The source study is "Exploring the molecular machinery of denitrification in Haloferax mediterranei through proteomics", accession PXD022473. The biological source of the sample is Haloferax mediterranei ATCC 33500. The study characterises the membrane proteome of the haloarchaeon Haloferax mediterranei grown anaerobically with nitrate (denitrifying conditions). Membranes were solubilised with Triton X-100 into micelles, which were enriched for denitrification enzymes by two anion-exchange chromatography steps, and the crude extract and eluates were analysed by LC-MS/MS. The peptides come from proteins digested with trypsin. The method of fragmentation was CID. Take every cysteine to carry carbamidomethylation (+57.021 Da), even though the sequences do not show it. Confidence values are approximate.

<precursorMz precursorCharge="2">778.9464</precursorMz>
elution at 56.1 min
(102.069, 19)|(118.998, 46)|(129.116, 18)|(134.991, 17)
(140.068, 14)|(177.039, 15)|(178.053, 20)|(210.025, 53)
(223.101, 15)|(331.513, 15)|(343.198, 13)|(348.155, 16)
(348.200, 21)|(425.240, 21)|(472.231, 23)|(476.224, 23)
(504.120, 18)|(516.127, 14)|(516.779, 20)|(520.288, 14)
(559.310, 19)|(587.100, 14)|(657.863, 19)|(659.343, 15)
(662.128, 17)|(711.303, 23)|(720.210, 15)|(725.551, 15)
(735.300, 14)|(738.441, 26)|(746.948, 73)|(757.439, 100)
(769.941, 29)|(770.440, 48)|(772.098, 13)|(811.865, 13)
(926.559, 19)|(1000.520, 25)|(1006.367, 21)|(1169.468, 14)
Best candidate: not identified